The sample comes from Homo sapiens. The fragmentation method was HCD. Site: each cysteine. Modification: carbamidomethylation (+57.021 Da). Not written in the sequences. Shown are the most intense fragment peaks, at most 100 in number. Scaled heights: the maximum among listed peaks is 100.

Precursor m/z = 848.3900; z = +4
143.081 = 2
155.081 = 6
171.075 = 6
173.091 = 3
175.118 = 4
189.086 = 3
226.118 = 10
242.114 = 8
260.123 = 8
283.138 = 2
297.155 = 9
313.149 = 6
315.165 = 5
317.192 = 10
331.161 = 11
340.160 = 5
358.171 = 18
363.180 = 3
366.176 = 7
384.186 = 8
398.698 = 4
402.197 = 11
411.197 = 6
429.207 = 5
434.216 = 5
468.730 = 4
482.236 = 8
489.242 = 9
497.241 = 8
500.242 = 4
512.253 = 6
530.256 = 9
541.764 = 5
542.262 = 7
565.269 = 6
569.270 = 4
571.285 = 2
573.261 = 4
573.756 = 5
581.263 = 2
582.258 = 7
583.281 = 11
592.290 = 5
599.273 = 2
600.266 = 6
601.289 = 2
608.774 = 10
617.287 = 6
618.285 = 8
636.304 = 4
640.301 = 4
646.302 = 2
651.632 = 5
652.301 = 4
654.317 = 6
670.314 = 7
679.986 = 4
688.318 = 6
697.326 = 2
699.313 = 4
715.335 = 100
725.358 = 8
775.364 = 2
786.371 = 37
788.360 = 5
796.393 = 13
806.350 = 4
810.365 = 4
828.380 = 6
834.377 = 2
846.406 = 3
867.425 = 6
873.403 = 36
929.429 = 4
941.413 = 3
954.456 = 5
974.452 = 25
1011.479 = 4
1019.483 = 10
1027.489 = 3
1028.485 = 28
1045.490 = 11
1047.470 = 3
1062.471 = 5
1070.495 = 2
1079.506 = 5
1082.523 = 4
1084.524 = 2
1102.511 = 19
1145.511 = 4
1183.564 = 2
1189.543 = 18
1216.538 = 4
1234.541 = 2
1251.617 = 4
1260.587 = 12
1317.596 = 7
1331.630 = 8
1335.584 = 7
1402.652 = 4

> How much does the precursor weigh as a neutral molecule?
Subtract 1.00728 from the m/z and multiply the result by 4: 3389.531 Da.

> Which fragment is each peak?
175.118 = y1, 317.192 = y3, 489.242 = y5, 618.285 = y6, 715.335 = y7, 358.171 = y7++, 786.371 = y8, 873.403 = y9, 974.452 = y10, 1045.490 = y11, 1102.511 = y12, 1189.543 = y13, 1260.587 = y14, 1402.652 = y16, 1028.485 = y25++, 189.086 = b2, 260.123 = b3, 331.161 = b4, 402.197 = b5, 530.256 = b6, 617.287 = b7, 688.318 = b8, 775.364 = b9, 1062.471 = b12, 1234.541 = b14, 697.326 = y7-H2O, 1019.483 = y25-H2O++, 1070.495 = y26-NH3++, 171.075 = b2-H2O, 242.114 = b3-H2O, 313.149 = b4-H2O, 384.186 = b5-H2O, 599.273 = b7-H2O, 600.266 = b7-NH3, 670.314 = b8-H2O, 828.380 = b10-H2O, 929.429 = b11-H2O, 1145.511 = b13-H2O, 1216.538 = b14-H2O, 1317.596 = b15-H2O, 143.081 = internal-AA, 155.081 = internal-PG, 173.091 = internal-TA, 226.118 = internal-PGA, 297.155 = internal-PGAA, 315.165 = internal-TAAA, 411.197 = internal-PGAAGG

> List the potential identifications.
STAAAQSASATDTATPGAAGGATAAAASGATSAPEGDAAR
Probability: 90%

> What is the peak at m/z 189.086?
The identity of the m/z 189.086 peak is b2: the first 2 residues (ST), charge 1+.